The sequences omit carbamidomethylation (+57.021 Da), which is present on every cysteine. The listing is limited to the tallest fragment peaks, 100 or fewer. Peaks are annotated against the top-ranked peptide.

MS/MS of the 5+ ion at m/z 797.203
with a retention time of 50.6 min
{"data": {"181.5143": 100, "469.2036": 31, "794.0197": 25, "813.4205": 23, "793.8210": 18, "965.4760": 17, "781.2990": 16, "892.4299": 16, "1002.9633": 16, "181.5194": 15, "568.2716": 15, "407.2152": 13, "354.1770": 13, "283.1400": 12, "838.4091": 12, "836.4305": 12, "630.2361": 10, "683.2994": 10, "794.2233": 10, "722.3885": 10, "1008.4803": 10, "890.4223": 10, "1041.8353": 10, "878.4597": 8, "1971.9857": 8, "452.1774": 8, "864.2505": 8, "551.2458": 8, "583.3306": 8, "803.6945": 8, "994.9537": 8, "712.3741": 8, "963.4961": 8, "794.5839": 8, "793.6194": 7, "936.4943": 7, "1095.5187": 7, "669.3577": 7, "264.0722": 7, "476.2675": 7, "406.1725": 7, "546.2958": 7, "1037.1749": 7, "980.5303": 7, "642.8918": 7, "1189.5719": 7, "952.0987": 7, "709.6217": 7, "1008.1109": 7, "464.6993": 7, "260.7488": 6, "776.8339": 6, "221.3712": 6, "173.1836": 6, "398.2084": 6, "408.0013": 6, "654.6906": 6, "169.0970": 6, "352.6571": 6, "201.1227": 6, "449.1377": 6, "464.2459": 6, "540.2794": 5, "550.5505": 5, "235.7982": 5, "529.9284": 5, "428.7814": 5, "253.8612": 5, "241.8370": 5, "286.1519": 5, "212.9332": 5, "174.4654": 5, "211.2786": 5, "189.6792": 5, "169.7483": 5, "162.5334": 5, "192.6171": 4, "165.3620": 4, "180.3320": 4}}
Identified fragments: 813.4205 (b8) | 965.4760 (y8) | 1002.9633 (y18++) | 407.2152 (b8++) | 836.4305 (y7) | 722.3885 (y6) | 712.3741 (b7) | 963.4961 (b10-H2O) | 980.5303 (b19-H2O++) | 398.2084 (b8-H2O++) | 201.1227 (y2-NH3)
Plausible peptides:
- ARIEGANTPALNQQVLSLTPANADVDDLEENPMYLAK (confidence 60%)
Observed mass: 3980.979 Da

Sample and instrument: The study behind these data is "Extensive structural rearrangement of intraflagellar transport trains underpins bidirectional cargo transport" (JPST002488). The biological source of the sample is Chlamydomonas reinhardtii. Sample details: strain: CC-4422 (dhc1b-3, mt+); genotype: dhc1b-3 temperature-sensitive dynein-2 heavy chain mutant; material: cilia; treatment: 34 °C for 10 hours, in situ DSSO cross-linking; medium: Tris-acetate-phosphate (TAP); extract: DSSO cross-linked peptides, size exclusion chromatography fraction; fraction: SEC B2. The protease here was trypsin. Data were collected on Orbitrap Eclipse.